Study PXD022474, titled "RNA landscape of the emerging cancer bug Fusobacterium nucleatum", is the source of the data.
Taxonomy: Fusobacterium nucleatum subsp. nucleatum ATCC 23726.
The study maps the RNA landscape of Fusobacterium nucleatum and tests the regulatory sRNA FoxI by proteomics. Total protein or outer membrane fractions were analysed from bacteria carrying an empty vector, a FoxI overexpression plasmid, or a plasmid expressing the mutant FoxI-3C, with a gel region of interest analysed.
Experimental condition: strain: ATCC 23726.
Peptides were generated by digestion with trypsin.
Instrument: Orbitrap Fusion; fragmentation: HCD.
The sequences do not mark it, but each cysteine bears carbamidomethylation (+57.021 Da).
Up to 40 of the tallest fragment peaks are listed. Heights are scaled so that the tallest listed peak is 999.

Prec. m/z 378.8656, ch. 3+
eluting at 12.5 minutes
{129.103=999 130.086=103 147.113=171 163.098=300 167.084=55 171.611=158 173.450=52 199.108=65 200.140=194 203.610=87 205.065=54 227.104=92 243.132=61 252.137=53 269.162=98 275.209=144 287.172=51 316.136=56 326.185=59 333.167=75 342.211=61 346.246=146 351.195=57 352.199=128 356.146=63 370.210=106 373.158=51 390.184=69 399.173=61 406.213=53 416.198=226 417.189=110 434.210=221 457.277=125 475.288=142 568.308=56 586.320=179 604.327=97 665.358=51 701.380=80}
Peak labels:
y1: 147.113
y2: 275.209
y3: 346.246
y4: 475.288
y5: 604.327
y6: 701.380
y6 2+: 351.195
b3 2+: 167.084
b4: 434.210
y1-H2O: 129.103
y1-NH3: 130.086
y4-H2O: 457.277
y5-H2O: 586.320
b3-CH4SO: 269.162
b3-NH3: 316.136
b4-CH4SO: 370.210
b4-H2O: 416.198
a4: 406.213
internal PEE: 356.146
Sequences that fit:
#1 KGM[Oxidation]TPEEAKK: 0.99
Modifications: oxidation on M3
Chemical formula: C47H83N13O17S
Calculated monoisotopic mass: 1133.5751 Da
Precursor mass error: -0.1 ppm
Intensity explained: 62%
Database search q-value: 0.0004
Taxon: Fusobacterium nucleatum
Observed mass: 1133.575 Da